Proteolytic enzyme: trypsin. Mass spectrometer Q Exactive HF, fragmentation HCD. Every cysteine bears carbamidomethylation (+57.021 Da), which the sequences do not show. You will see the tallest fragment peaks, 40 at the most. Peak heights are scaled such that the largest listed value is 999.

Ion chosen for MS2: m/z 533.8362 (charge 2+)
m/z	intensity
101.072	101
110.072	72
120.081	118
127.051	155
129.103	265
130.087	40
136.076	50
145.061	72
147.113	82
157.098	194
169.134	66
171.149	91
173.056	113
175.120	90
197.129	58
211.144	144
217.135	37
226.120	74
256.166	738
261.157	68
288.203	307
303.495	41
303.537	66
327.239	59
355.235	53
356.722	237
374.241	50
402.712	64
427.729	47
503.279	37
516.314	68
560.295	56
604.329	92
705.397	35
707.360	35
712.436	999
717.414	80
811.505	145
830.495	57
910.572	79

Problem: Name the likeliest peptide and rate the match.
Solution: GVVVPVIDLR (prob. 99%)

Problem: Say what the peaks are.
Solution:
- a2, 129.10
- b2, 157.10
- int VP-28, 169.13
- y1, 175.12
- int VP, 197.13
- b3, 256.17
- y2, 288.20
- a4, 327.24
- b4, 355.24
- y6^2+, 356.72
- y4, 516.31
- y6, 712.44
- y7, 811.51
- y8, 910.57

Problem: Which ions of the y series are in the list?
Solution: y1, y2, y4, y6, y7 and y8.

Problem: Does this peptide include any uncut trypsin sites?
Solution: Missed cleavages: none.